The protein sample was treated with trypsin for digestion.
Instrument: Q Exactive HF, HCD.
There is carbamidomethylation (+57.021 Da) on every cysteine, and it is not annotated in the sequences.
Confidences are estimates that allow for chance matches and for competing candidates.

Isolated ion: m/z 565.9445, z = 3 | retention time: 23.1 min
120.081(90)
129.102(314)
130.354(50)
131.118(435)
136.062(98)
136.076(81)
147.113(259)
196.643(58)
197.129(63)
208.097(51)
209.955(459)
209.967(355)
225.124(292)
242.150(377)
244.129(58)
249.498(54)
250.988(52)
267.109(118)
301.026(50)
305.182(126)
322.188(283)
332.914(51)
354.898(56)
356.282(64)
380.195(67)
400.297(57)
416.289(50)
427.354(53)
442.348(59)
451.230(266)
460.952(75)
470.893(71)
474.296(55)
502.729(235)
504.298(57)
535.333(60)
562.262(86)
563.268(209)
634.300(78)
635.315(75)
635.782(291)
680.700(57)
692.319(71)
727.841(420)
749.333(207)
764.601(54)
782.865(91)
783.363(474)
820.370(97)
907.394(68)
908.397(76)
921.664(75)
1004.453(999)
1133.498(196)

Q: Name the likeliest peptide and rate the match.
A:
- LQALHEPSADAEESAK (confidence 99%)

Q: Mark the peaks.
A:
129.102 y1-H2O
147.113 y1
225.124 b2-NH3
242.150 b2
267.109 HE internal
305.182 y3
322.188 ALH internal
380.195 LHE internal
451.230 ALHE internal
502.729 y10²⁺
563.268 y5
634.300 y6
635.782 y12²⁺
692.319 y13²⁺
727.841 y14²⁺
749.333 y7
782.865 y15-H2O²⁺
783.363 y15-NH3²⁺
820.370 y8
907.394 y9
908.397 y9 iso1
1004.453 y10
1133.498 y11

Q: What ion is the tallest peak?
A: The peak at m/z 1004.453 comes from y10, that is, the last 10 residues (PSADAEESAK), charge 1+.

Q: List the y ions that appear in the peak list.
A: y1, y3, y5, y6, y7, y8, y9, y10, y11, y12, y13 and y14.

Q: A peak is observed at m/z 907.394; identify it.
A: Peak m/z 907.394 -> y9: the last 9 residues (SADAEESAK), charge 1+.

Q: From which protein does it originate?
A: Bifunctional glutamine synthetase adenylyltransferase/adenylyl-removing enzyme (glnE, A0AAE5ZF53), residues 108 to 123.